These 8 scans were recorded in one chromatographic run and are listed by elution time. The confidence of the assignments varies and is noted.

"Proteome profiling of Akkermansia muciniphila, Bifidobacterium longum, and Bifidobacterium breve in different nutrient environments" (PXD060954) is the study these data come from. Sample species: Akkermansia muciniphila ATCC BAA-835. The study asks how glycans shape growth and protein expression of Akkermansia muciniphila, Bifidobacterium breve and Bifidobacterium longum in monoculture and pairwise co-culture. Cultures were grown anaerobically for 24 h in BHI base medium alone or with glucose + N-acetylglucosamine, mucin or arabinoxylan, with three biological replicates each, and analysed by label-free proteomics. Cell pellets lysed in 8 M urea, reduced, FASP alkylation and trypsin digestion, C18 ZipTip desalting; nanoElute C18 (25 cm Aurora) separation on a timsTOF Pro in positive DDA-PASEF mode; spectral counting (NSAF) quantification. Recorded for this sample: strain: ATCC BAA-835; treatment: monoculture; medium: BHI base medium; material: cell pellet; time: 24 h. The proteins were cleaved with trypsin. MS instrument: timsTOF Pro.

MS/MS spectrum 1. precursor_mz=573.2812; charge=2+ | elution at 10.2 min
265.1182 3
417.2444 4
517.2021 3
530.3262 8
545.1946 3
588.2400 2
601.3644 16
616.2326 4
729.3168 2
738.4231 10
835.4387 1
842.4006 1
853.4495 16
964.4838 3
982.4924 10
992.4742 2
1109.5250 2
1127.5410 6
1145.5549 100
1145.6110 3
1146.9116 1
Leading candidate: YEDHAILER (99%)
Monoisotopic mass: 1144.5513 Da | Share of listed intensity explained: 93% | Observed mass: 1144.548 Da
Matched peaks: [(265.1182, "a2"), (417.2444, "y3"), (517.2021, "a4"), (530.3262, "y4"), (545.1946, "b4"), (588.2400, "a5"), (601.3644, "y5"), (616.2326, "b5"), (729.3168, "b6"), (738.4231, "y6"), (835.4387, "y7-H2O"), (842.4006, "b7"), (853.4495, "y7"), (964.4838, "y8-H2O"), (982.4924, "y8"), (1145.5549, "p")]

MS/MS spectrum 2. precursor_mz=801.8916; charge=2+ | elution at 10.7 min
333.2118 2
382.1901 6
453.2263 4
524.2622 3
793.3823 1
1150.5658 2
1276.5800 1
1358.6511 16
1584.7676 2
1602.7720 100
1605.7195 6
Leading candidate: MIHAADDTTSNIVSK (90%)
Monoisotopic mass: 1601.7719 Da | Share of listed intensity explained: 94% | Observed mass: 1601.769 Da
Matched peaks: [(333.2118, "y3"), (382.1901, "b3"), (453.2263, "b4"), (524.2622, "b5"), (793.3823, "p-NH3++"), (1150.5658, "y11"), (1358.6511, "y13"), (1602.7720, "p")]

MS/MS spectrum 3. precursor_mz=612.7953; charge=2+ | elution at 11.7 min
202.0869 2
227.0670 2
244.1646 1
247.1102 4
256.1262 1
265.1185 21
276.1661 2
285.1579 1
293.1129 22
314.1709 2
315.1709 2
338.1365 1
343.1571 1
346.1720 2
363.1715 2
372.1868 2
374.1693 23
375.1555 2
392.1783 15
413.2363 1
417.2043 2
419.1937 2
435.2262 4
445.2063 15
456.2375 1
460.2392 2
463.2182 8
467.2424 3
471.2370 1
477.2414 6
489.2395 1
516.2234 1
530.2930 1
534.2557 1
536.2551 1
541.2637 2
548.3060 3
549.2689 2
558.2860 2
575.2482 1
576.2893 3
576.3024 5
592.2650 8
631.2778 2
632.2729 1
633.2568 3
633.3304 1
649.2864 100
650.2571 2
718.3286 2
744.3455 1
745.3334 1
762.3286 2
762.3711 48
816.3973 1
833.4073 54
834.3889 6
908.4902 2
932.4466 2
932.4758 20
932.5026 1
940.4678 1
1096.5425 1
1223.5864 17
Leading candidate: EYVALGDNSTR (99%)
Monoisotopic mass: 1223.5782 Da | Share of listed intensity explained: 80% | Observed mass: 1223.576 Da
Matched peaks: [(265.1185, "a2"), (276.1661, "y2"), (293.1129, "b2"), (346.1720, "y3-NH3"), (374.1693, "b3-H2O"), (392.1783, "b3"), (417.2043, "y8++"), (445.2063, "b4-H2O"), (463.2182, "b4"), (477.2414, "y4"), (548.3060, "a5"), (558.2860, "b5-H2O"), (575.2482, "y5-NH3"), (576.3024, "b5"), (592.2650, "y5"), (631.2778, "y6-H2O"), (632.2729, "y6-NH3"), (633.3304, "b6"), (649.2864, "y6"), (745.3334, "y7-NH3"), (762.3711, "y7"), (833.4073, "y8"), (932.4758, "y9")]

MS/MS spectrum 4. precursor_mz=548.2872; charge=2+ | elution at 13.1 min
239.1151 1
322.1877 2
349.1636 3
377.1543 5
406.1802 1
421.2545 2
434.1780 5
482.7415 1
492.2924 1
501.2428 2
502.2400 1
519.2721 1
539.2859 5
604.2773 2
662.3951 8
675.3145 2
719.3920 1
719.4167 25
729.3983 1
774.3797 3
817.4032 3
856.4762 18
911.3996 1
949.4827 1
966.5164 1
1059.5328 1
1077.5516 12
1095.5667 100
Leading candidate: (pyro)-QQHGLGAVFR (99%)
Monoisotopic mass: 1094.5621 Da | Share of listed intensity explained: 86% | Observed mass: 1094.560 Da
Matched peaks: [(322.1877, "y2"), (349.1636, "a3"), (377.1543, "b3"), (406.1802, "a4"), (421.2545, "y3"), (434.1780, "b4"), (492.2924, "y4"), (539.2859, "p-H2O++"), (604.2773, "b6"), (662.3951, "y6"), (675.3145, "b7"), (719.4167, "y7"), (774.3797, "b8"), (856.4762, "y8"), (1095.5667, "p")]

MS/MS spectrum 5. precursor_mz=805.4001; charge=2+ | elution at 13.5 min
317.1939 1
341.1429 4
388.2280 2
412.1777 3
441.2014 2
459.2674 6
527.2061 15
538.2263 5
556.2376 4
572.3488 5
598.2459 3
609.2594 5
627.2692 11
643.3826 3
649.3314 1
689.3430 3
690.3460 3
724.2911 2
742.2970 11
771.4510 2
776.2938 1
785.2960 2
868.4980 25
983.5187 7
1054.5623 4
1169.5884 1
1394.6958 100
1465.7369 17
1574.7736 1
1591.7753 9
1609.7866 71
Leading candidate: GSAPQDADPQALAAAAR (99%)
Monoisotopic mass: 1608.7856 Da | Share of listed intensity explained: 93% | Observed mass: 1608.786 Da
Matched peaks: [(317.1939, "y3"), (341.1429, "internal PQD"), (388.2280, "y4"), (441.2014, "b5"), (459.2674, "y5"), (527.2061, "internal PQDAD"), (538.2263, "b6-H2O"), (556.2376, "b6"), (572.3488, "y6"), (609.2594, "b7-H2O"), (627.2692, "b7"), (643.3826, "y7"), (649.3314, "y13++"), (689.3430, "y14-NH3++"), (724.2911, "b8-H2O"), (742.2970, "b8"), (771.4510, "y8"), (868.4980, "y9"), (983.5187, "y10"), (1054.5623, "y11"), (1169.5884, "y12"), (1394.6958, "y14"), (1465.7369, "y15"), (1609.7866, "p")]

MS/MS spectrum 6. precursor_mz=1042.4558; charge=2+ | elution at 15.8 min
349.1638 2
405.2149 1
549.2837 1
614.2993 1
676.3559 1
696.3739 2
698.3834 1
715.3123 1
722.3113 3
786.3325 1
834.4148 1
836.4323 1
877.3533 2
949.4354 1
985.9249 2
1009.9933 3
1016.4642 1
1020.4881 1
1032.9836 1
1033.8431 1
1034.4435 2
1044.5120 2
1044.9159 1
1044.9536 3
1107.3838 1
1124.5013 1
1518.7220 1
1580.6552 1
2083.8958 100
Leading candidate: NGGLYHC(cam)FDADGTLVDSDK (60%)
Observed mass: 2082.897 Da
Matched peaks: [(676.3559, "y6"), (834.4148, "y8"), (949.4354, "y9"), (1020.4881, "y10"), (2083.8958, "p")]

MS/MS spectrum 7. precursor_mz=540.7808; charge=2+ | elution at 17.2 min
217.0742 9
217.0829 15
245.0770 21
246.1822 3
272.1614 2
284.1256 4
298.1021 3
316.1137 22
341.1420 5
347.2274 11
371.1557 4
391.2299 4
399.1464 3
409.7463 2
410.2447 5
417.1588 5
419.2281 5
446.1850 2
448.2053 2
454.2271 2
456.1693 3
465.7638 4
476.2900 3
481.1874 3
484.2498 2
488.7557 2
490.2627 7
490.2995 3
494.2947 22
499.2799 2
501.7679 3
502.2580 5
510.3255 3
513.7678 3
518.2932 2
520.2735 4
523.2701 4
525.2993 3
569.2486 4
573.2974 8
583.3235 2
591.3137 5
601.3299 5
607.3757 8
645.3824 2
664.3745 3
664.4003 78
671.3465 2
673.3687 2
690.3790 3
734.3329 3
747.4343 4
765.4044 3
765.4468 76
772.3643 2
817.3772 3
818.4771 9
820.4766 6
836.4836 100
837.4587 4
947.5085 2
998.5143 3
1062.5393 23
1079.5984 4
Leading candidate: DEATGLFTVK (99%)
Monoisotopic mass: 1079.5499 Da | Share of listed intensity explained: 70% | Observed mass: 1079.547 Da
Matched peaks: [(217.0829, "a2"), (245.0770, "b2"), (246.1822, "y2"), (272.1614, "internal TGL"), (298.1021, "b3-H2O"), (316.1137, "b3"), (347.2274, "y3"), (399.1464, "b4-H2O"), (417.1588, "b4"), (419.2281, "internal TGLF"), (456.1693, "b5-H2O"), (494.2947, "y4"), (569.2486, "b6-H2O"), (607.3757, "y5"), (664.4003, "y6"), (734.3329, "b7"), (747.4343, "y7-H2O"), (765.4468, "y7"), (818.4771, "y8-H2O"), (836.4836, "y8"), (947.5085, "y9-H2O")]

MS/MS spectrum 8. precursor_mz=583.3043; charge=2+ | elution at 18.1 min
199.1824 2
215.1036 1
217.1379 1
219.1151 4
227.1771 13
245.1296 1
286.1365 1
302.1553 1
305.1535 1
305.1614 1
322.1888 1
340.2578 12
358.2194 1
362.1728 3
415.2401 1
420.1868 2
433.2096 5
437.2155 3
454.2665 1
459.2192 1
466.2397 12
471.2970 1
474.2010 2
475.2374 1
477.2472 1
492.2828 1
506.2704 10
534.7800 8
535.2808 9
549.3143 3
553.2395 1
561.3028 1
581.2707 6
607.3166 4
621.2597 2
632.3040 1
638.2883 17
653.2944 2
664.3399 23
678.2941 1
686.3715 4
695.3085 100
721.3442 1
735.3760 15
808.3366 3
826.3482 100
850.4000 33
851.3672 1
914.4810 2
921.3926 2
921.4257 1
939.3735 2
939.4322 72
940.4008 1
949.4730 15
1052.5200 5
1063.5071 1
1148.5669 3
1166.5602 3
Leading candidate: LIIMGGDGSFR (99%)
Monoisotopic mass: 1164.5961 Da | Share of listed intensity explained: 67% | Observed mass: 1164.594 Da
Matched peaks: [(199.1824, "a2"), (217.1379, "internal IM-CO"), (227.1771, "b2"), (245.1296, "internal IM"), (302.1553, "internal IMG"), (305.1614, "y2-NH3"), (322.1888, "y2"), (340.2578, "b3"), (466.2397, "y4"), (471.2970, "b4"), (581.2707, "y5"), (621.2597, "y6-NH3"), (638.2883, "y6"), (678.2941, "y7-NH3"), (695.3085, "y7"), (808.3366, "y8-H2O"), (826.3482, "y8"), (921.4257, "y9-H2O"), (939.4322, "y9"), (1052.5200, "y10")]